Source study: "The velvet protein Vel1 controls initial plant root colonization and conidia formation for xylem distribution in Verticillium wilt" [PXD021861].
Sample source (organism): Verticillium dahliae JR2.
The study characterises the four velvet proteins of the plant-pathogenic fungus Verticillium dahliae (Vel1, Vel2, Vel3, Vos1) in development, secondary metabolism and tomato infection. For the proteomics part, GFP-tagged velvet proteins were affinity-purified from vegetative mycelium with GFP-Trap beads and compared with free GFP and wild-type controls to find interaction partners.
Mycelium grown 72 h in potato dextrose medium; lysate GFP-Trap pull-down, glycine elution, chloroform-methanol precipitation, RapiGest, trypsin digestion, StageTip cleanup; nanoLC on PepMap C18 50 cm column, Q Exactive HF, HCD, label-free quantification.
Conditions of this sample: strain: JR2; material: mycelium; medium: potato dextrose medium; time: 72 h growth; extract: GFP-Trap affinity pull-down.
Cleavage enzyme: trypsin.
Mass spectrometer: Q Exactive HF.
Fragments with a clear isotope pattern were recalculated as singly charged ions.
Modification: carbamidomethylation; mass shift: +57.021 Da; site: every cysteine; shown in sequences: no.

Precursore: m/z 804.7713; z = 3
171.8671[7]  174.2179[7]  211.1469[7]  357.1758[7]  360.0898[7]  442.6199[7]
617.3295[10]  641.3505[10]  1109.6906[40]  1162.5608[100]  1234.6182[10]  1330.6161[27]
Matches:
1. LEADLVILGVGVAPATEFLQDNK | 60%
Neutral mass: 2411.292 Da
Annotated peaks: 357.1758: int. LQD | 617.3295: y5 | 641.3505: b6 | 1162.5608: y10